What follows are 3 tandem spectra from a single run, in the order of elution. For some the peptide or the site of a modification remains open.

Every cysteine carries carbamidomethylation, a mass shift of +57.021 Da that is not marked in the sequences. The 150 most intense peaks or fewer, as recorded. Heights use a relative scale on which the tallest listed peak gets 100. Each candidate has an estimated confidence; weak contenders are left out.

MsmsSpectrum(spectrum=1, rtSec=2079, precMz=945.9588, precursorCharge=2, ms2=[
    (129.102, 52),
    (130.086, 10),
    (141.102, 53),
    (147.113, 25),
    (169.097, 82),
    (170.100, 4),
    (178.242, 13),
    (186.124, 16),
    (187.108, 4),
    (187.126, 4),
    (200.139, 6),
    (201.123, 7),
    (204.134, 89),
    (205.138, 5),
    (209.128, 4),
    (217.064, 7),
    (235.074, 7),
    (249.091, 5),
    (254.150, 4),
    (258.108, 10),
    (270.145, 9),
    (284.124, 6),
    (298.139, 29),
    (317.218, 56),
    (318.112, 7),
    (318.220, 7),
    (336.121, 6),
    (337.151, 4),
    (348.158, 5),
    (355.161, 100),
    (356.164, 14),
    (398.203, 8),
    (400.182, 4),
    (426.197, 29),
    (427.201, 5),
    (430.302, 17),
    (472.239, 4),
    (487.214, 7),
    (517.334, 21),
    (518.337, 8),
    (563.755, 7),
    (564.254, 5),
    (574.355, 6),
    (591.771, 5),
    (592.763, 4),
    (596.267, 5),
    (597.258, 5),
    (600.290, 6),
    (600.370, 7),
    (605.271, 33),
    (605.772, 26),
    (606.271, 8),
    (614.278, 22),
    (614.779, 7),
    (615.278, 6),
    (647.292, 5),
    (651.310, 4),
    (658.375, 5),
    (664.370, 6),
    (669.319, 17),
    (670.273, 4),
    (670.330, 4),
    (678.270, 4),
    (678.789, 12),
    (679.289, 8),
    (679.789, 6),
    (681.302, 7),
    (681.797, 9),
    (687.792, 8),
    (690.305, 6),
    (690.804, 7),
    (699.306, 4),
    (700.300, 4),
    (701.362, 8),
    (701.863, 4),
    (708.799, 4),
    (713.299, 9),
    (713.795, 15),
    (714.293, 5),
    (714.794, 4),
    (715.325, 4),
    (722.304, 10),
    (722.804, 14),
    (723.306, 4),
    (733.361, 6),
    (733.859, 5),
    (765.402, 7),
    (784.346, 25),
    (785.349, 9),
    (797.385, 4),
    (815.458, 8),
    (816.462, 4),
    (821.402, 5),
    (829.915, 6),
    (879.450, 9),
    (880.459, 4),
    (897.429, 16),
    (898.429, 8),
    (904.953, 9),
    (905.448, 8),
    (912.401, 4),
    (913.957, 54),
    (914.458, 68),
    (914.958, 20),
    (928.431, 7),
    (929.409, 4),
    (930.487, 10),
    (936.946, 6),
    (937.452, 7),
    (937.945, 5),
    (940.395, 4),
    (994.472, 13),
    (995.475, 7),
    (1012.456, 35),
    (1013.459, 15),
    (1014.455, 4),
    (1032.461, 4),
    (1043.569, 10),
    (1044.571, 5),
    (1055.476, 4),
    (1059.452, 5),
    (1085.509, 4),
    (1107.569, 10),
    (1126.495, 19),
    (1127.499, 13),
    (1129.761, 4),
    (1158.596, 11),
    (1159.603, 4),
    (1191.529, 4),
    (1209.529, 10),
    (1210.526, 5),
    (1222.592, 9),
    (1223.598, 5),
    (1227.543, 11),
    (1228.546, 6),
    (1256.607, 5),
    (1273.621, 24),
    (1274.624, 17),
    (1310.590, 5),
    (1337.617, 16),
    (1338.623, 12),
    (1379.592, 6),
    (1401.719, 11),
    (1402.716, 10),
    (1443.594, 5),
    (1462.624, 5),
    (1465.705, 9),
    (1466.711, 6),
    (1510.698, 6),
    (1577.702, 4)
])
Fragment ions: 129.102 y1-H2O+, 130.086 y1-NH3+, 141.102 a2+, 147.113 y1+, 169.097 b2+, 170.100 b2+ isotope, 186.124 y2-H2O+, 187.108 y2-NH3+, 187.126 y2-H2O+ isotope, 200.139 int. AK, 201.123 int. SL, 204.134 y2+, 205.138 y2+ isotope, 217.064 int. M(ox)S-H2O, 235.074 int. M(ox)S, 249.091 int. TM(ox), 258.108 int. AEG, 270.145 a3+, 298.139 b3+, 317.218 y3+, 318.112 int. TM(ox)S-H2O, 318.220 y3+ isotope, 336.121 int. TM(ox)S, 337.151 b4-H2O+, 348.158 int. M(ox)SL, 355.161 b4+, 356.164 b4+ isotope, 398.203 a5+, 426.197 b5+, 427.201 b5+ isotope, 430.302 y4+, 472.239 int. KDDL, 517.334 y5+, 518.337 y5+ isotope, 563.755 b11++, 564.254 b11++ isotope, 600.370 y6-CH4SO+, 605.271 b12-H2O++, 605.772 b12-H2O++ isotope, 606.271 b12-H2O++ 2nd isotope, 614.278 b12++, 614.779 b12++ isotope, 615.278 b12++ 2nd isotope, 651.310 b7-H2O+, 664.370 y6+, 669.319 b7+, 678.789 b13-H2O++, 679.289 b13-H2O++ isotope, 679.789 b13-H2O++ 2nd isotope, 687.792 b13++, 701.362 y13-CH4SO++, 701.863 y13-CH4SO++ isotope, 722.304 b14-H2O++, 722.804 b14-NH3++, 723.306 b14-NH3++ isotope, 733.361 y13++, 733.859 y13++ isotope, 784.346 b8+, 785.349 b8+ isotope, 797.385 y15++, 815.458 y8-CH4SO+, 816.462 y8-CH4SO+ isotope, 879.450 y8+, 880.459 y8+ isotope, 897.429 b9+, 898.429 b9+ isotope, 913.957 parent-CH4SO++, 914.458 parent-CH4SO++ isotope, 914.958 parent-CH4SO++ 2nd isotope, 930.487 y9-CH4SO+, 936.946 parent-H2O++, 937.452 parent-H2O++ isotope, 1012.456 b10+, 1013.459 b10+ isotope, 1014.455 b10+ 2nd isotope, 1043.569 y10-CH4SO+, 1044.571 y10-CH4SO+ isotope, 1107.569 y10+, 1126.495 b11+, 1127.499 b11+ isotope, 1158.596 y11-CH4SO+, 1159.603 y11-CH4SO+ isotope, 1209.529 b12-H2O+, 1210.526 b12-H2O+ isotope, 1222.592 y11+, 1223.598 y11+ isotope, 1227.543 b12+, 1228.546 b12+ isotope, 1273.621 y12-CH4SO+, 1274.624 y12-CH4SO+ isotope, 1310.590 b13-CH4SO+, 1337.617 y12+, 1338.623 y12+ isotope, 1401.719 y13-CH4SO+, 1402.716 y13-CH4SO+ isotope, 1443.594 b14-H2O+, 1465.705 y13+, 1466.711 y13+ isotope, 1510.698 b15-CH4SO+
Top hit: (+26)-AAEGAKDDLDNTM(ox)SLLGK 0.75

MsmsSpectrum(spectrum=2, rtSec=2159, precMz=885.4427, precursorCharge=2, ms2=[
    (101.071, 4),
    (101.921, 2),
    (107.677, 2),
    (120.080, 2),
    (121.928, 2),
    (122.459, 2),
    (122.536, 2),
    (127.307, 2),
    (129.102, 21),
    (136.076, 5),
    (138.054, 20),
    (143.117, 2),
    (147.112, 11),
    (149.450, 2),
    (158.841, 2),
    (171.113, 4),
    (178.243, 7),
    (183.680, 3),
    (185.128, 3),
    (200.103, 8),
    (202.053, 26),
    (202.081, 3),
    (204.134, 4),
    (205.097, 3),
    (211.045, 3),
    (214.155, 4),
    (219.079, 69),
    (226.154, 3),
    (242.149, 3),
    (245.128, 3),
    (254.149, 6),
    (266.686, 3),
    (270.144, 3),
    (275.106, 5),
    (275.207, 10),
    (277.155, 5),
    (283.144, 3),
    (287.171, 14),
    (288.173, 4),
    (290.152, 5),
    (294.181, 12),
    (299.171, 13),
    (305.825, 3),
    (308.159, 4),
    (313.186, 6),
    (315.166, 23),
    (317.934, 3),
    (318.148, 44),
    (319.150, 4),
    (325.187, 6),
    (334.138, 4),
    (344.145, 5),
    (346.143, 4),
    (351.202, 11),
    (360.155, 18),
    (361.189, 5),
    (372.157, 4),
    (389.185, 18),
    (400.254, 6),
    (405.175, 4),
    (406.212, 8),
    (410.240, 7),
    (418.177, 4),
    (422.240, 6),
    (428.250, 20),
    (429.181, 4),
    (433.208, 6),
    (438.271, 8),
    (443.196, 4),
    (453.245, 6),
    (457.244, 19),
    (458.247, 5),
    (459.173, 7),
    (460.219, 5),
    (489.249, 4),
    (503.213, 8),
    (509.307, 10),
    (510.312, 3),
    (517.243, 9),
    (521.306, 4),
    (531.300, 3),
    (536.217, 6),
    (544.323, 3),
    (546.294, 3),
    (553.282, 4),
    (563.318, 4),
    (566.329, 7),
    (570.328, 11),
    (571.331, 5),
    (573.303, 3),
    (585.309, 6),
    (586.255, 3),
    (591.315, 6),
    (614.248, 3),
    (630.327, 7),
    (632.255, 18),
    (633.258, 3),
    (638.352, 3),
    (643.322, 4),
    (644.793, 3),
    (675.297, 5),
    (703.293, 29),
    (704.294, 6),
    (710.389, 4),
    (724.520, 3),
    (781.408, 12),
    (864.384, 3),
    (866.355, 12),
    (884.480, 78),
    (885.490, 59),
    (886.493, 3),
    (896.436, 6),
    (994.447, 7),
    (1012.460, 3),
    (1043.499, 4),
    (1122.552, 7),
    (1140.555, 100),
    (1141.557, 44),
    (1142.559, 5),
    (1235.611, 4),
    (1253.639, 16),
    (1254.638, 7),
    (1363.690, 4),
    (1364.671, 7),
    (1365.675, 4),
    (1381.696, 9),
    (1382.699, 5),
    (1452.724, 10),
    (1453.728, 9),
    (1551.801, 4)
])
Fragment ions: 101.071 immonium Q, 120.080 immonium F, 129.102 y1-H2O+, 136.076 immonium Y, 143.117 int. VA-CO, 147.112 y1+, 171.113 int. VA, 200.103 int. AQ, 214.155 int. QI-CO, 219.079 b2+, 242.149 int. QI, 245.128 int. PF, 254.149 b3-CH4SO+, 275.207 y2+, 290.152 a3+, 299.171 int. VAQ, 313.186 int. AQI, 318.148 b3+, 319.150 b3+ isotope, 325.187 b4-CH4SO+, 344.145 int. E(me)EA, 360.155 int. PFD, 361.189 a4+, 389.185 b4+, 410.240 int. AQIP, 438.271 y3+, 453.245 b5-CH4SO+, 459.173 int. DE(me)EA, 489.249 a5+, 503.213 int. PFDE(me), 509.307 y4+, 510.312 y4+ isotope, 517.243 b5+, 566.329 b6-CH4SO+, 630.327 b6+, 632.255 int. PFDE(me)E, 633.258 int. PFDE(me)E isotope, 638.352 y5+, 703.293 int. PFDE(me)EA, 704.294 int. PFDE(me)EA isotope, 781.408 y6+, 896.436 y7+, 1043.499 y8+, 1122.552 y9-H2O+, 1140.555 y9+, 1141.557 y9+ isotope, 1142.559 y9+ 2nd isotope, 1253.639 y10+, 1254.638 y10+ isotope, 1363.690 y11-H2O+, 1364.671 y11-NH3+, 1365.675 y11-NH3+ isotope, 1381.696 y11+, 1382.699 y11+ isotope, 1452.724 y12+, 1453.728 y12+ isotope, 1551.801 y13+
Top hit: AM(ox)VAQIPFDE(me)EAYKK 0.80; alternatively AM(ox)VAQIPFDEE(me)AYKK 0.05
Positional isomers that this scan does not fully resolve.

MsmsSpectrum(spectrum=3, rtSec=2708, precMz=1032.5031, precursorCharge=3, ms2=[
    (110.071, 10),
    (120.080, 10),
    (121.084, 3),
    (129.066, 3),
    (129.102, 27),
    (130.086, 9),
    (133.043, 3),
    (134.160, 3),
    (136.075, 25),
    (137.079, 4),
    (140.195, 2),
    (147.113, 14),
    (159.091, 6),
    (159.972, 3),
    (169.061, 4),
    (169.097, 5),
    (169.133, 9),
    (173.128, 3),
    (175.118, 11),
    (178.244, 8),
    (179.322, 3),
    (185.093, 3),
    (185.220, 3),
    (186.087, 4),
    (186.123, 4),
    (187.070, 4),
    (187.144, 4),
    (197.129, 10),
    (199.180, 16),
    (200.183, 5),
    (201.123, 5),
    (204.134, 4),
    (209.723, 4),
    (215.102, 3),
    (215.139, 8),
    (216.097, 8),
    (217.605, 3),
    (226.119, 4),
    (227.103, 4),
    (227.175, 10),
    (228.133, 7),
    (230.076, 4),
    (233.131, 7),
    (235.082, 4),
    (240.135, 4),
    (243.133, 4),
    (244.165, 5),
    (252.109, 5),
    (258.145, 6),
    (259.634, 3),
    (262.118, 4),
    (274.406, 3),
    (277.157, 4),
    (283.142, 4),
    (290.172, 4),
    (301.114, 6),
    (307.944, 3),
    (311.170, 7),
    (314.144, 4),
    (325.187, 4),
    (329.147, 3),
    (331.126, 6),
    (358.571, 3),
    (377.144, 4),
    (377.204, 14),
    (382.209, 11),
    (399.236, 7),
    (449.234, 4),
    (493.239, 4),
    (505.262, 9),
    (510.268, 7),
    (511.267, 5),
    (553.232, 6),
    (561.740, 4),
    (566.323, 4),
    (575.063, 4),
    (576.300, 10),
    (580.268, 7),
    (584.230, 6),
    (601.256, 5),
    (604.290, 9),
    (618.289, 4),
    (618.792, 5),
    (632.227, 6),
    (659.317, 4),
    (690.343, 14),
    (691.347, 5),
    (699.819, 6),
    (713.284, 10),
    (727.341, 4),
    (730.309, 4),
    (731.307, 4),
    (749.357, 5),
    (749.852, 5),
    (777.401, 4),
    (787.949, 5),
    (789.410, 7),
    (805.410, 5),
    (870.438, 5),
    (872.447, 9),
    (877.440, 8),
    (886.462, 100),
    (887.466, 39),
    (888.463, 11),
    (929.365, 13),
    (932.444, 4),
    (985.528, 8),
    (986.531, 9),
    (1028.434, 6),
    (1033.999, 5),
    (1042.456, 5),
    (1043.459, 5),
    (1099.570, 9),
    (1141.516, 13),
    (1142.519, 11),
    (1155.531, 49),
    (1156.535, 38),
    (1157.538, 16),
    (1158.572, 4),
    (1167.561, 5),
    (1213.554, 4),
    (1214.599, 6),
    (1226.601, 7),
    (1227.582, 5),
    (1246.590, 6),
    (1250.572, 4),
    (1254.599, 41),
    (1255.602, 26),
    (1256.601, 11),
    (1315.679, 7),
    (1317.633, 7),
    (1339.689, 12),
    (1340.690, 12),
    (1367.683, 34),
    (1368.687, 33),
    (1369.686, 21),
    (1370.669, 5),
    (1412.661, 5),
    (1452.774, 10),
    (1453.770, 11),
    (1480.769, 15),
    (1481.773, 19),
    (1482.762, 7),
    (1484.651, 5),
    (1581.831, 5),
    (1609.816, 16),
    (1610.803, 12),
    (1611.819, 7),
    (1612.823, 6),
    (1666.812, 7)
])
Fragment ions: 129.102 y1-H2O+, 130.086 y1-NH3+, 136.075 immonium Y, 137.079 immonium Y isotope, 147.113 y1+, 169.061 int. EG-H2O, 169.133 int. VP-CO, 186.087 int. NA, 187.070 int. EG, 187.144 int. IT-CO, 197.129 int. VP, 199.180 a2+, 200.183 a2+ isotope, 215.102 int. DV, 215.139 int. IT, 216.097 int. NT, 227.175 b2+, 230.076 int. DN, 243.133 int. IE, 290.172 y2+, 301.114 int. EGN, 311.170 int. NVP, 314.144 int. NAQ, 329.147 int. DNV, 331.126 int. NTD, 377.204 y3+, 382.209 int. PVNA, 505.262 y4+, 510.268 int. PVNAQ, 511.267 int. PVNAQ isotope, 576.300 y5+, 618.792 b10-H2O++, 690.343 y6+, 691.347 y6+ isotope, 789.410 y7+, 805.410 b13++, 877.440 b7+, 886.462 y8+, 887.466 y8+ isotope, 888.463 y8+ 2nd isotope, 985.528 y9+, 986.531 y9+ isotope, 1099.570 y10+, 1155.531 b9+, 1156.535 b9+ isotope, 1157.538 b9+ 2nd isotope, 1167.561 y21++, 1214.599 y11+, 1226.601 a10+, 1254.599 b10+, 1255.602 b10+ isotope, 1256.601 b10+ 2nd isotope, 1339.689 a11+, 1340.690 a11+ isotope, 1367.683 b11+, 1368.687 b11+ isotope, 1369.686 b11+ 2nd isotope, 1412.661 y13-NH3+, 1452.774 a12+, 1453.770 a12+ isotope, 1480.769 b12+, 1481.773 b12+ isotope, 1609.816 b13+
Top hit: IITDYRDYDVLIEGNTDNVPVNAQSE(me)K 0.85
Modifications: methylation on E26; Error: -7.1 ppm; Intensity explained: 65%

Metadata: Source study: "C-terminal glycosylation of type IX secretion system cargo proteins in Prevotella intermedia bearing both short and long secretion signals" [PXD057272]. Source species: Prevotella intermedia ATCC 25611 = DSM 20706. The sample: strain: ATCC 25611; medium: brain-heart infusion and tryptic soy broth with hemin, vitamin K and cysteine; time: 24 h growth. The sample was digested using trypsin. Instrument for these spectra: Orbitrap Fusion Lumos.